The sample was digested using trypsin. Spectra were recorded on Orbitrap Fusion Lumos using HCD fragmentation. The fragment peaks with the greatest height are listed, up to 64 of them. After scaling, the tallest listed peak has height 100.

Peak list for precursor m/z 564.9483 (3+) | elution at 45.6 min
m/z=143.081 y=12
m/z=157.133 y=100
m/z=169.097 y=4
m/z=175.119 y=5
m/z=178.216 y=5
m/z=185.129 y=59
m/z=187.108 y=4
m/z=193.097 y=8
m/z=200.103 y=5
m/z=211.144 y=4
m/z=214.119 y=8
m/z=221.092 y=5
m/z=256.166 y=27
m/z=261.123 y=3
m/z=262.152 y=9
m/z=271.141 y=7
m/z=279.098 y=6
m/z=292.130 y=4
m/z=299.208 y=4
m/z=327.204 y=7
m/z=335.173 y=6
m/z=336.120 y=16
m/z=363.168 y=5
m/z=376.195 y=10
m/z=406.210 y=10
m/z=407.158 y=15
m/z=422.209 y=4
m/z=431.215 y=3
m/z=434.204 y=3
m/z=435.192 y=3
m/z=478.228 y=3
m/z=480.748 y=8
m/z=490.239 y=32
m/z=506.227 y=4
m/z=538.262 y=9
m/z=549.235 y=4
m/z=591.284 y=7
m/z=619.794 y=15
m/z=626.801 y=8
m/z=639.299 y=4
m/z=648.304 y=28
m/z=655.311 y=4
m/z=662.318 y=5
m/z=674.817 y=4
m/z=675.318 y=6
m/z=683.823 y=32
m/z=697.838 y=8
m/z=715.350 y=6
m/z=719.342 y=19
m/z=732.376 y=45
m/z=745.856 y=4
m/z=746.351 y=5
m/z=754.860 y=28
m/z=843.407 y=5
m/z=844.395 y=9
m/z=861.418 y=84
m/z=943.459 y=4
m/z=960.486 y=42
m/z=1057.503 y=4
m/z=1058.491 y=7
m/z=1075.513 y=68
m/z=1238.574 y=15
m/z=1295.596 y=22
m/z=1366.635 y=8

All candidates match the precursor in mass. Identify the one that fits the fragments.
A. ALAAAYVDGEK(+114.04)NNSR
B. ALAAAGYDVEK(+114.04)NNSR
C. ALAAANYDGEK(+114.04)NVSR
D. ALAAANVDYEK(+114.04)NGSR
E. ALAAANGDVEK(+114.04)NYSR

B, ALAAAGYDVEK(+114.04)NNSR. For the b and y ions, the match counts are 16 for A, 22 for B, 12 for C, 12 for D and 12 for E.

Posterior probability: 99%
Labelled peaks: 143.081 internal AA | 157.133 a2 | 175.119 y1 | 185.129 b2 | 193.097 internal GY-CO | 200.103 internal AAG | 214.119 internal AAA | 221.092 internal GY | 256.166 b3 | 262.152 y2 | 271.141 internal AAAG | 279.098 internal YD | 292.130 internal AGY | 299.208 a4 | 327.204 b4 | 336.120 internal GYD | 363.168 internal AAGY | 376.195 y3 | 407.158 internal AGYD | 422.209 y6-H2O^2 | 431.215 y6^2 | 480.748 y7^2 | 490.239 y4 | 538.262 y8^2 | 619.794 y9^2 | 639.299 y10-H2O^2 | 648.304 y10^2 | 674.817 y11-H2O^2 | 675.318 y11-H2O^2 iso1 | 683.823 y11^2 | 715.350 b8-H2O | 719.342 y12^2 | 732.376 y5 | 745.856 y13-H2O^2 | 746.351 y13-NH3^2 | 754.860 y13^2 | 843.407 y6-H2O | 844.395 y6-NH3 | 861.418 y6 | 943.459 b10-H2O | 960.486 y7 | 1057.503 y8-H2O | 1058.491 y8-NH3 | 1075.513 y8 | 1238.574 y9 | 1295.596 y10 | 1366.635 y11